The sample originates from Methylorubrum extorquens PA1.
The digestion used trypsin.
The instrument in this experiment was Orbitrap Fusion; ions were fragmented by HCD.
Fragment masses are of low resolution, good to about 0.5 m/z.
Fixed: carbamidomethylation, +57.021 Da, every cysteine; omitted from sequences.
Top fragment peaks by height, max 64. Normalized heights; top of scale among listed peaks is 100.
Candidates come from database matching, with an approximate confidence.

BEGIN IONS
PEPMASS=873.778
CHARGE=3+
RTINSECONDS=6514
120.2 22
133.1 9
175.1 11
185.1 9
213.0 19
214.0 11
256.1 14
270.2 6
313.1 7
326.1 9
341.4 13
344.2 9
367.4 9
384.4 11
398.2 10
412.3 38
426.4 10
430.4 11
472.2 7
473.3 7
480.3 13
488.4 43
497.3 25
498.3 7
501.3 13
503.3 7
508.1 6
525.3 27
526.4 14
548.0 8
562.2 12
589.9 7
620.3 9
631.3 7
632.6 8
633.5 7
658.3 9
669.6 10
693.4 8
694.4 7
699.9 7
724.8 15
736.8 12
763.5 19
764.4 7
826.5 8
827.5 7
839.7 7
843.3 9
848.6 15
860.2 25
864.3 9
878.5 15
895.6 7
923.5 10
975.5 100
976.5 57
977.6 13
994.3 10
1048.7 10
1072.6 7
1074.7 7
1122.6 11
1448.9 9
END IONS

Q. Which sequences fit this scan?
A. LAALGVPAFACTPDLFPDMMAAAIR - confident, 99%

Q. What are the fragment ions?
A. 175.1 y1; 430.4 y4; 501.3 y5; 763.5 y7; 878.5 y8; 975.5 y9; 488.4 y9^2; 1122.6 y10; 724.8 y13^2; 185.1 b2; 256.1 b3; 426.4 b5; 525.3 b6; 693.4 b8; 270.2 y2-H2O; 412.3 y4-H2O; 341.4 y3-H2O or a4; 120.2 Imm-F; 764.4 y7 M+1; 976.5 y9 M+1

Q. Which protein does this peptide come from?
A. VWA domain-containing protein (KEC54_08725, A0AAX3WM68), residues 341 to 365; it is shared, with other genes numbering 1.

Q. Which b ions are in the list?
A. b2, b3, b5, b6 and b8.

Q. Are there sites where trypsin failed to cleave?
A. It has none.

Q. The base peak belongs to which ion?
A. m/z 975.5 corresponds to y9, i.e. the last 9 residues (PDMMAAAIR), charge 1+.